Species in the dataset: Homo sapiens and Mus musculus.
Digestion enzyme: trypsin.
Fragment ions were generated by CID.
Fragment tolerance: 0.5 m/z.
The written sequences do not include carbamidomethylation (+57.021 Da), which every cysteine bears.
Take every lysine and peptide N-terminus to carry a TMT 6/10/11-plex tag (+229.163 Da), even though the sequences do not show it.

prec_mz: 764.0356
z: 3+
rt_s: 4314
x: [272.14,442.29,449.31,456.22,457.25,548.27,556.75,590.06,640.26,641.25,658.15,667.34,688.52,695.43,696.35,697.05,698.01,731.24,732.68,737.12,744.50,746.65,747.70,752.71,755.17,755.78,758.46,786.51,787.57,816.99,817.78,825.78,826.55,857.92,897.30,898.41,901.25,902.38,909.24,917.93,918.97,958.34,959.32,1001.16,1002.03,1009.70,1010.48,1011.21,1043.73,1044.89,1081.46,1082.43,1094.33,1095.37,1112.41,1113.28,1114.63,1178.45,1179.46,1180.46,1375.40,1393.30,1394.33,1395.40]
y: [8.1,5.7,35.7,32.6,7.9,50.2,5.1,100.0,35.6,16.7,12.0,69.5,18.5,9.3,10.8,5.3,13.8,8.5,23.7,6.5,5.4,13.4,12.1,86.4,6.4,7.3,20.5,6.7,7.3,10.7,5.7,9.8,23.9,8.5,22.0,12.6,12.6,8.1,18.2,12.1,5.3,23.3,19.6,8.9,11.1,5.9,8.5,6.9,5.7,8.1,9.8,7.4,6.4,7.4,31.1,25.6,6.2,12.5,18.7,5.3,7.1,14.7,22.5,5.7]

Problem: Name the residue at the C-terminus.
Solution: Residue: arginine (R).

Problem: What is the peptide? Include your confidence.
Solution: GWGQQDGPGPPSPCPSPSPR - confident

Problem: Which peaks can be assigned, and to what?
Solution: 272.14 y2, 449.31 y8++, 456.22 y4, 457.25 y4 isotope, 556.75 b9++, 590.06 y11++, 640.26 y6, 658.15 b4, 688.52 b12-H2O++, 695.43 y14++, 752.71 y15++, 816.99 y16++ or b14-H2O++, 825.78 b14++, 897.30 y8, 898.41 y8 isotope, 901.25 b6, 902.38 b6 isotope, 917.93 b16++, 958.34 b7, 1081.46 y10, 1082.43 y10 isotope, 1094.33 b9-H2O, 1095.37 b9-NH3, 1112.41 b9, 1113.28 b9 isotope, 1178.45 y11